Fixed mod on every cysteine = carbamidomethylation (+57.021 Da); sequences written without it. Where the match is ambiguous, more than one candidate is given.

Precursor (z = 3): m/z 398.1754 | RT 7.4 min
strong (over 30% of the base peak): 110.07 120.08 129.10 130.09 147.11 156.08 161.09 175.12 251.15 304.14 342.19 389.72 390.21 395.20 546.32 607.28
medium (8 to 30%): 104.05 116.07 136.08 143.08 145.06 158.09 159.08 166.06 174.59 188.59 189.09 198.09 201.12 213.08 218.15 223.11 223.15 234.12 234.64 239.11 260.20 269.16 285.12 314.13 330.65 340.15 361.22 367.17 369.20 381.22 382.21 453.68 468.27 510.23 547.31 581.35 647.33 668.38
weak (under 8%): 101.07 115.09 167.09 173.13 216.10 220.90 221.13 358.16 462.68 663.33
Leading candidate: HTHSGGTMDLH (prob. 35%)
Observed mass: 1191.504 Da
Assignments: 104.05 -> M immonium, 110.07 -> H immonium, 156.08 -> y1, 188.59 -> b3^2, 198.09 -> int. GGT-H2O, 216.10 -> int. GGT, 239.11 -> b2, 251.15 -> y2-H2O, 269.16 -> y2, 330.65 -> b7-H2O^2, 358.16 -> b3-H2O, 453.68 -> b9-H2O^2, 462.68 -> b9^2

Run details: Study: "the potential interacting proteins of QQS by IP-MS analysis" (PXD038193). Species of origin: Arabidopsis thaliana. Recorded for this sample: material: anthers; time: flower stage 12-15; genotype: QQS overexpression (35S:QQS-Flag); extract: anti-FLAG immunoprecipitation. The sample was digested using trypsin. Spectra were recorded on LTQ using HCD fragmentation.